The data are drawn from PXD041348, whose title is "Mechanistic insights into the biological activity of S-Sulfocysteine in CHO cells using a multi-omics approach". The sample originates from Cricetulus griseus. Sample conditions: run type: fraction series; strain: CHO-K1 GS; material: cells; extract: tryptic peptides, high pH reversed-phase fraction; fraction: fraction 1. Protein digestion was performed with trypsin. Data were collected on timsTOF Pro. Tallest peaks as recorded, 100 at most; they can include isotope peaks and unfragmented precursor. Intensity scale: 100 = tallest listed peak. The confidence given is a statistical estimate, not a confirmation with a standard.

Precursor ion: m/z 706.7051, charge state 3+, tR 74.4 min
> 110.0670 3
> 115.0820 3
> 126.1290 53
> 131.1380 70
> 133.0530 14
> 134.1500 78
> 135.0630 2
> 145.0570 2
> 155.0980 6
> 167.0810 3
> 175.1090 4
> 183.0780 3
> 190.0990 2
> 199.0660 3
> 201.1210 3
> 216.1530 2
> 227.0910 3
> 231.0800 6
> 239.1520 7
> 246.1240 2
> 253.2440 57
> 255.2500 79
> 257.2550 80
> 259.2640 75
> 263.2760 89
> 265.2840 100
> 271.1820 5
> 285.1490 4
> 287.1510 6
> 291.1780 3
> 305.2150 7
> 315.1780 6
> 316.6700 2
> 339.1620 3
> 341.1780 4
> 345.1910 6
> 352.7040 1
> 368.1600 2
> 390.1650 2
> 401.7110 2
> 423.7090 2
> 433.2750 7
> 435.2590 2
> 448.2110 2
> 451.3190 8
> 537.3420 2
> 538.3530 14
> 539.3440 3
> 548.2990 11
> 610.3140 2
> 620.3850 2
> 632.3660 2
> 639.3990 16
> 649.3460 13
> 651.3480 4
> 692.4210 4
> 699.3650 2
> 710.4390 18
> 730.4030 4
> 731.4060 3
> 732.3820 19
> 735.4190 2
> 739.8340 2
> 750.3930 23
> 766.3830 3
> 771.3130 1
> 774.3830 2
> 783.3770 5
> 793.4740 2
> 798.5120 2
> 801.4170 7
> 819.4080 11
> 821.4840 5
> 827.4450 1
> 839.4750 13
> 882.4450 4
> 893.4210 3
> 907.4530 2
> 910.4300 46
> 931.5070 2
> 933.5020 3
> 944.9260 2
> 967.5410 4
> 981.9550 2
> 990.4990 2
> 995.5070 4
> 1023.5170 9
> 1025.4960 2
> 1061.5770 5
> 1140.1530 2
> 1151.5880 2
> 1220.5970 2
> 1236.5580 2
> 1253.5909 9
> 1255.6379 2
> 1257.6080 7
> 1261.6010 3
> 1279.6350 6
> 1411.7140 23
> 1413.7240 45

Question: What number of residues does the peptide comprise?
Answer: Peptide length = 13 residues.

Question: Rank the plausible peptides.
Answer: (+304.21)-QDTTC(+57.02)IQQEATSK(+304.21)
Reliability: 0.99

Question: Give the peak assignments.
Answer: 126.13 reporter ion | 131.14 reporter ion | 134.15 reporter ion | 305.22 intact tag | 433.28 b(1) | 451.32 y(1) | 538.35 y(2) | 548.30 b(2) | 639.40 y(3) | 649.35 b(3) | 692.42 y(4)-H2O | 710.44 y(4) | 732.38 b(4)-H2O | 750.39 b(4) | 821.48 y(5)-H2O | 839.48 y(5) | 910.43 b(5) | 967.54 y(6) | 1023.52 b(6) | 1151.59 b(7) | 1261.60 b(8)-H2O | 1279.64 b(8)

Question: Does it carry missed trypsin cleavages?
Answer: No.

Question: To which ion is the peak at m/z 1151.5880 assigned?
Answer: That peak, m/z 1151.5880, is b(7): the first 7 residues (QDTTCIQ), charge 1+.

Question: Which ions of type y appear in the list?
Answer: y1, y2, y3, y4, y5 and y6.

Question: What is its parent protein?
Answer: CMP-sialic acid transporter (SLC35A1, O08520), residues 318 to 330; number of other genes with the same peptide: 1.